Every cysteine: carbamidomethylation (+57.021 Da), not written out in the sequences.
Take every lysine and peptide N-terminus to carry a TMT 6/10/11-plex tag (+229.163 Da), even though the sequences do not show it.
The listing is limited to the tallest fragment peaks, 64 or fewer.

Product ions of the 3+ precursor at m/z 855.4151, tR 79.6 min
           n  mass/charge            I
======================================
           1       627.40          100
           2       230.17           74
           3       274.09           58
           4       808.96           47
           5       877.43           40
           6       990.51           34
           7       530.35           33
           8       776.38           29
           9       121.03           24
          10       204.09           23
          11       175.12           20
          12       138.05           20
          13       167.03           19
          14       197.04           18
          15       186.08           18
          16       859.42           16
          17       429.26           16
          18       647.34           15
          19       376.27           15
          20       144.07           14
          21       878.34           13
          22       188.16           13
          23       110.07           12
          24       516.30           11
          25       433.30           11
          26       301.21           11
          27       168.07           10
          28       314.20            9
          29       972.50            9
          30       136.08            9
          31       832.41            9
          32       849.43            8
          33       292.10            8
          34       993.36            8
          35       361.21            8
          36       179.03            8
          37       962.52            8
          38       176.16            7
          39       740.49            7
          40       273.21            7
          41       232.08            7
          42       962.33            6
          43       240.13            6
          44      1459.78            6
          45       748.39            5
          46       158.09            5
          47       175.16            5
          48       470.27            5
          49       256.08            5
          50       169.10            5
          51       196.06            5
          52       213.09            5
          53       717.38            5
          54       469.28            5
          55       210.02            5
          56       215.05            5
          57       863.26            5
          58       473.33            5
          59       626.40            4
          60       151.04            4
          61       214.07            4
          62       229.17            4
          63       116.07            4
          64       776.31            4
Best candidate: AQSMETLPPGK + O-linked sugar of composition HexNAc1Hex1NeuAc2 (+947.323 Da) (site open)
Est. probability: 0.90
Matched peaks: 138.05 is HexNAc fragment; 144.07 is HexNAc fragment; 168.07 is HexNAc-2H2O; 186.08 is HexNAc-H2O; 204.09 is HexNAc; 230.17 is whole tag; 273.21 is a1; 274.09 is NeuAc-H2O; 292.10 is NeuAc; 301.21 is b1; 314.20 is y4 2+; 376.27 is y1; 429.26 is b2; 433.30 is y2; 516.30 is b3; 530.35 is y3; 627.40 is y4; 647.34 is b4; 740.49 is y5; 748.39 is a5; 776.38 is b5; 808.96 is Y0 2+; 849.43 is a6; 859.42 is b6-H2O; 877.43 is b6; 962.52 is a7; 972.50 is b7-H2O; 990.51 is b7

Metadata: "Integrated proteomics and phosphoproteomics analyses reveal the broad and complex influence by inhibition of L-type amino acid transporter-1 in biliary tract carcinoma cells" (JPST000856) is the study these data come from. The biological source of the sample is Homo sapiens. The peptides result from digestion with trypsin. Acquisition was done on Q Exactive.